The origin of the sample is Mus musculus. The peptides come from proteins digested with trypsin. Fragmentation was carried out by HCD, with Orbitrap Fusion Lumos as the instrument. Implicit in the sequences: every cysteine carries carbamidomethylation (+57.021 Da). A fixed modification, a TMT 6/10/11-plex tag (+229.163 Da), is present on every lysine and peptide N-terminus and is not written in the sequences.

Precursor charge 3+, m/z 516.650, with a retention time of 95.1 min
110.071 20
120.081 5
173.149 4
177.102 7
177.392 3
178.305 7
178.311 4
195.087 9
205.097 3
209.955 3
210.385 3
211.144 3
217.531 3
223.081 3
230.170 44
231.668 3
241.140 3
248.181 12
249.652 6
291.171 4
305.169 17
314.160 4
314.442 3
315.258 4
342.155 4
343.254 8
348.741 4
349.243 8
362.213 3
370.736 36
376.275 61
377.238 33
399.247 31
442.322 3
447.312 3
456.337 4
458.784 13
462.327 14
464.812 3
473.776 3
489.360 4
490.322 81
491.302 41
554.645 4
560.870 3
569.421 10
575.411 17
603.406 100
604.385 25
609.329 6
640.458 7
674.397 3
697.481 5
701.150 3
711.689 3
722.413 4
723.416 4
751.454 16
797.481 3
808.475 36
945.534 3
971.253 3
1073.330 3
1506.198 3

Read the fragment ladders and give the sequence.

The 3+ precursor ion, m/z 516.650, has neutral mass 1546.928 Da.

y ions, from the C-terminus, starting at water plus a proton (19.018):
y1 376.275: +357.257 = K(+229.16)
y2 491.302: +115.027 = D
y3 604.385: +113.083 = L/I
y4 751.454: +147.069 = F
y5 808.475: +57.021 = G
y6 945.534: +137.059 = H
Subtracting the last y ion from MH+: 602.40 = residues not identified by this step

Starting from a proton (1.007), the b series reads from the N-terminus:
b1 377.238: +376.231 = F with the terminal +229.16
b2 490.322: +113.084 = L/I
b3 603.406: +113.084 = L/I
b5 797.481: +194.075 = perhaps G + H (order unknown)

The peptide FIIHGFIDK is the match, with a theoretical mass of 1546.928 Da. The mass differences alone cannot distinguish L from I.

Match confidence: secure, 99%
Explained peaks: y(1) 376.275; y(2) 491.302; y(3) 604.385; y(4) 751.454; y(5) 808.475; y(6) 945.534; b(1) 377.238; b(2) 490.322; b(3) 603.406; b(4)++ 370.736; b(5) 797.481; b(5)++ 399.247; a(1) 349.243; a(2) 462.327; a(3) 575.411; int. GF-CO 177.102; int. HG 195.087; int. GF 205.097; int. HGF 342.155; imm. H 110.071; imm. F 120.081; whole tag 230.170